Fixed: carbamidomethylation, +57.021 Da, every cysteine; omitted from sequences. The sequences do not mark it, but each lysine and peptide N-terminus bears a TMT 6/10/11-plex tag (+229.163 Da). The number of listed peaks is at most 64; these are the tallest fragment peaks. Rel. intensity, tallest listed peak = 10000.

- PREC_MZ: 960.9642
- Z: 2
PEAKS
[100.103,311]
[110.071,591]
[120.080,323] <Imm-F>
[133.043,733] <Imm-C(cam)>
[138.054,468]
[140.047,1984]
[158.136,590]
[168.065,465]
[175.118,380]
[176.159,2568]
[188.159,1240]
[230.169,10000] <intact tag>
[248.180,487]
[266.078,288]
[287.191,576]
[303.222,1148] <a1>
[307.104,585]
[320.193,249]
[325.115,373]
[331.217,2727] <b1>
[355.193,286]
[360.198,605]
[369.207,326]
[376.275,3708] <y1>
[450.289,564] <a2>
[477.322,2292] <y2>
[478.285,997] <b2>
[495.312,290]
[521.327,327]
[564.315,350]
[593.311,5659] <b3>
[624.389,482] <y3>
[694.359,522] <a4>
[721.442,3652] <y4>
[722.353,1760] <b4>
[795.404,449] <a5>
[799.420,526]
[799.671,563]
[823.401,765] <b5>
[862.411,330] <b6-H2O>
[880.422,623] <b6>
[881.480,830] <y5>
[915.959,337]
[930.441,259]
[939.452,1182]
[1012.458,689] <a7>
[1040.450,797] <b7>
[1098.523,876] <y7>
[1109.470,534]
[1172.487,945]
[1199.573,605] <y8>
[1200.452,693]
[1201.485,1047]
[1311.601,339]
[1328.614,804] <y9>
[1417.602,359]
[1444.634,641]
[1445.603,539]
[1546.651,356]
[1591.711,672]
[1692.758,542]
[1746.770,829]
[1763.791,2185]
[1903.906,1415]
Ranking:
- TFDETGCCPFTK	99%
Modified residues: only the fixed ones; Calculated mass: 1919.9163 Da; Matched intensity: 60%; Cleavages seen: 11 of 11; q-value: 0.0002; Neutral mass: 1919.914 Da; Order not fixed by the main ion series: none

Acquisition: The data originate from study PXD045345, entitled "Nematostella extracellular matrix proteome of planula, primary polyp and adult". The sample originates from Nematostella vectensis. Digested with trypsin. The mass spectrometer used for acquisition was Q Exactive.